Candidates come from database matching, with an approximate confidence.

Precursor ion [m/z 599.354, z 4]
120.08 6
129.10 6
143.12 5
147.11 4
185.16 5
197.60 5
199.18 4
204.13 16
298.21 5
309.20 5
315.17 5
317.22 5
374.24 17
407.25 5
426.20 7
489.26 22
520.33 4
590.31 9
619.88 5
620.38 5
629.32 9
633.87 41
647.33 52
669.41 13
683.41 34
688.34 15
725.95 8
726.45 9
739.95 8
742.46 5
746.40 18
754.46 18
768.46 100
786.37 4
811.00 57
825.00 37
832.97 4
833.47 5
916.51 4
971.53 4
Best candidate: LHRLPIPRPGEVLGLVGTN[Deamidated]GIGK
How sure: very high
Next best: none
Modified residues: deamidation on N19; Formula: C108H184N32O29; Calculated monoisotopic mass: 2393.3907 Da; Backbone bonds with an ion: 16 of 22; Source protein: ATP-binding cassette sub-family E member 1 (ABCE1, P61221); Protein's organism: Homo sapiens; Residues whose order the peaks leave open: L1-R3, P7-E11
Explained peaks: y1-H2O = 129.10, y1 = 147.11, y2 = 204.13, b5^2 = 309.20, y7-H2O^2 = 315.17, y3 = 317.22, y4 = 374.24, b3 = 407.25, y5 = 489.26, b4 = 520.33, y6 = 590.31, y7-H2O = 629.32, b11^2 = 633.87, y7 = 647.33, b12^2 = 683.41, b13^2 = 739.95, y8 = 746.40, b14^2 = 768.46, b15^2 = 825.00, y17^2 = 832.97, y17^2 13C = 833.47, y10 = 916.51

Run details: Sample: Homo sapiens. Sample conditions: strain: HEK293; material: cells; extract: total proteome; method: SILAC labelling; fraction: 14. Protein digestion was performed with trypsin. Fragmentation method: HCD.